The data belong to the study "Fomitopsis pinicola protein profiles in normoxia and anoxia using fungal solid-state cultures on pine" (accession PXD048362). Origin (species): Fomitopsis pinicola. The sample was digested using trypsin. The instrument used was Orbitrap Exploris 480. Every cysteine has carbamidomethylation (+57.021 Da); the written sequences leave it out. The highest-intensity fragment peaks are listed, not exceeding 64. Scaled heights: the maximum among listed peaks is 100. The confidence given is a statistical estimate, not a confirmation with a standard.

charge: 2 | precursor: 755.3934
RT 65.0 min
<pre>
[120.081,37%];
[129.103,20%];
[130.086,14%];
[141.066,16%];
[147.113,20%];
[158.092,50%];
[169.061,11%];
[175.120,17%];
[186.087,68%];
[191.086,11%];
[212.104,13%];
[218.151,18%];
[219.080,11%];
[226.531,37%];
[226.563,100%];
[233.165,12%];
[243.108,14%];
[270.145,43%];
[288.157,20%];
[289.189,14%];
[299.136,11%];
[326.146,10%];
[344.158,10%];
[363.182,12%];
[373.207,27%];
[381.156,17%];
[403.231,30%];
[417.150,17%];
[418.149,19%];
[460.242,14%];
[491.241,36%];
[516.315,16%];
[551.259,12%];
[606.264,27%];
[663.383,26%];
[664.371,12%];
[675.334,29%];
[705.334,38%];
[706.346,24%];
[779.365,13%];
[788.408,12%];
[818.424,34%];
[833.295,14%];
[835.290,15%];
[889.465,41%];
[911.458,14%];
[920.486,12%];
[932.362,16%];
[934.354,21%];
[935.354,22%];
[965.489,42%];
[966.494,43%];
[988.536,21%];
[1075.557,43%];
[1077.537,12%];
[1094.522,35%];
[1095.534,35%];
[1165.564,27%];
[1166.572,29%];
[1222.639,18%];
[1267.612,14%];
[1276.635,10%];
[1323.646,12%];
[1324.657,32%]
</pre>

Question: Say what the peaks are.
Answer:
147.11  y1 +K
373.21  y3 +PE
460.24  y4 +S
675.33  y6 +SQ
788.41  y7 +L
889.47  y8 +T
988.54  y9 +V
1075.56  y10 +S
1222.64  y11 +F
288.16  b3 +SSL
129.10  y1-H2O
130.09  y1-NH3
270.15  b3-H2O
120.08  immonium F

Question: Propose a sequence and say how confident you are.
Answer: SSLFSVTLSQSPEK
Assignment confidence: 0.99
Probably co-isolated: NAGTAEFLVDQMGR, charge 2, m/z 754.86; its peaks: y1 175.12, b2 186.09, b3 243.11, b4 344.16, y3 363.18, y4 491.24, y5 606.26, y6 705.33, y7 818.42, y8 965.49, y10 1165.56, y12 1323.65